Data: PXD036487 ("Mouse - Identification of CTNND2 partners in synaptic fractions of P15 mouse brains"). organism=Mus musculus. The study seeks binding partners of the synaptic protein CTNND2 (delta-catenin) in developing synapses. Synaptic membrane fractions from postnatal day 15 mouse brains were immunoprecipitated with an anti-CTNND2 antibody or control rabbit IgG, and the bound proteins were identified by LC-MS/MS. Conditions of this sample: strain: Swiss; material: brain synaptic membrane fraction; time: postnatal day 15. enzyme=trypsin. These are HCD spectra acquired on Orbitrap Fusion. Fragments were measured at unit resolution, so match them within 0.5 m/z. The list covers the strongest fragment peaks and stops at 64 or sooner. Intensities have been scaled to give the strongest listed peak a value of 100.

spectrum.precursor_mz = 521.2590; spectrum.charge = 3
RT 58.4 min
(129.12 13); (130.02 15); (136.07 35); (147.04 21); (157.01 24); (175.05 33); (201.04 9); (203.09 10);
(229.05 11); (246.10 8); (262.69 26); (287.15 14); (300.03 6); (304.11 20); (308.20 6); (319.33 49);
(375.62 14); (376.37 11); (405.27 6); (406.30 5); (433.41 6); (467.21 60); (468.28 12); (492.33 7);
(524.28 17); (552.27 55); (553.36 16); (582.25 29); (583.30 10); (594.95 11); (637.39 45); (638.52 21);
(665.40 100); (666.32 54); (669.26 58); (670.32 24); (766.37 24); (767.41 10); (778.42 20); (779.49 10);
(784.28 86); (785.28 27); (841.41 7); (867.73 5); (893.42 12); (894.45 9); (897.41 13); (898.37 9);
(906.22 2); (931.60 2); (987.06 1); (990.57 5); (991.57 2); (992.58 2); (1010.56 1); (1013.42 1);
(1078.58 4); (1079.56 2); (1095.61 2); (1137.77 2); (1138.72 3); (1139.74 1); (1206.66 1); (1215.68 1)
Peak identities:
* 136.07 = Imm-Y
* 157.01 = y1-18
* 175.05 = y1
* 203.09 = b3(2+)
* 287.15 = b2-17 or y2-17
* 304.11 = y2 or b2
* 405.27 = b3
* 467.21 = y3
* 468.28 = y3+i
* 524.28 = a4
* 552.27 = b4
* 553.36 = b4+i
* 582.25 = y4
* 583.30 = y4+i
* 637.39 = a5
* 665.40 = b5
* 666.32 = b5+i
* 669.26 = y5
* 670.32 = y5+i
* 778.42 = b6
* 779.49 = b6+i
* 784.28 = y6
* 785.28 = y6+i
* 893.42 = b7
* 894.45 = b7+i
* 897.41 = y7
* 898.37 = y7+i
* 1010.56 = y8
* 1078.58 = b9-17
* 1079.56 = b9-17+i
* 1095.61 = b9
Leading candidate: FRTFLLDSDYER
Estimated confidence: 0.99
Modifications: none | Chemical formula: C71H104N18O22 | Error: -1.3 ppm | Backbone bonds with an ion: 8 of 11 | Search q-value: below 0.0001 | Observed mass: 1560.755 Da